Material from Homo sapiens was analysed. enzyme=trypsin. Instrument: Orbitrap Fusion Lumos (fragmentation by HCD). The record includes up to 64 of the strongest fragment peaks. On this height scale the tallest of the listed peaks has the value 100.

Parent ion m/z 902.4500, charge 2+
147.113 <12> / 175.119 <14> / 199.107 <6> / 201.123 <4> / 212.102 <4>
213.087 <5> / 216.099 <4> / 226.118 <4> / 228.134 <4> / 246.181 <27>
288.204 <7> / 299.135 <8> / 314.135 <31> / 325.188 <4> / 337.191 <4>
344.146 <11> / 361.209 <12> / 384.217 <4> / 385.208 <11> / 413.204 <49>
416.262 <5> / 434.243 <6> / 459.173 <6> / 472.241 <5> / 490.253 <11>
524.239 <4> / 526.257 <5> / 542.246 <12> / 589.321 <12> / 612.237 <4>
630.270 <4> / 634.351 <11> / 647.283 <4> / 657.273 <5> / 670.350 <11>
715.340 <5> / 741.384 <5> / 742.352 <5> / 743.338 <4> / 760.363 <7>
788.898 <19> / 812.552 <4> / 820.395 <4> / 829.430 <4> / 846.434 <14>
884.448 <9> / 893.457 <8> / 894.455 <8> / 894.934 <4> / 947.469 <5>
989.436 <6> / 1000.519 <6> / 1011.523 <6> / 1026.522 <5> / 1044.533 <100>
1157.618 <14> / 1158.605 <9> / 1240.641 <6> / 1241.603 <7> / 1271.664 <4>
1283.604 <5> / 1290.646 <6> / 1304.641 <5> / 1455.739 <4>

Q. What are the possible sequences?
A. FSGGPSNLPTPDVTTGTR, probability 99%

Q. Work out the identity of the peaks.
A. 175.119 y1+, 212.102 internal GGP, 299.135 internal PSN, 314.135 internal TPD, 325.188 internal NLP, 413.204 internal TPDV, 434.243 y4+, 634.351 y6+, 647.283 b7+, 742.352 b8-H2O+, 743.338 b8-NH3+, 760.363 b8+, 820.395 y17-NH3++, 846.434 y8+, 893.457 precursor-H2O++, 947.469 y9+, 1026.522 y10-H2O+, 1044.533 y10+, 1157.618 y11+, 1271.664 y12+, 1455.739 y14+

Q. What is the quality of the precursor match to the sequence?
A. The m/z calculates to 902.4472, so the error is +3.1 ppm.

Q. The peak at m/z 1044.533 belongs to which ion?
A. Peak m/z 1044.533 -> y10+: the last 10 residues (PTPDVTTGTR), charge 1+.

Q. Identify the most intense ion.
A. m/z 1044.533 is due to y10+, that is, the last 10 residues (PTPDVTTGTR), charge 1+.